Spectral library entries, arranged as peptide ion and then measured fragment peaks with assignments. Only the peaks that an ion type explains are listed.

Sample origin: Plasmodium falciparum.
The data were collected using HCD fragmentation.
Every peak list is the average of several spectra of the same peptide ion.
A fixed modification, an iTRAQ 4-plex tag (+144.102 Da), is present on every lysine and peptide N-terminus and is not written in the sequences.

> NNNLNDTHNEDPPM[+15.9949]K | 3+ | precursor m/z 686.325
102.055	6	imm. E
104.053	4	imm. M
110.072	58	imm. H
145.109	17	whole tag
202.083	6	internal ND-CO
216.099	5	internal NE-CO
226.084	6	internal NE-H2O
229.094	16	internal NN
230.079	10	internal ND
239.115	10	internal TH
244.094	6	internal NE
252.111	6	internal HN
259.154	11	b1
284.684	6	y4-CH4SO^2
291.216	38	y1
316.683	7	y4^2
373.198	5	b2
374.254	6	y2-CH4SO
471.307	18	y3-CH4SO
487.241	13	b3
496.181	10	internal HNED
534.256	9	b8^2
535.306	10	y3
568.361	100	y4-CH4SO
591.277	13	b9^2
600.327	12	b4
632.359	49	y4
655.799	5	b10^2
704.800	9	b11-NH3^2
713.314	14	b11^2
714.370	6	b5
812.369	5	b6-NH3
829.398	24	b6
912.434	8	b7-H2O
930.446	12	b7
Confidence: confident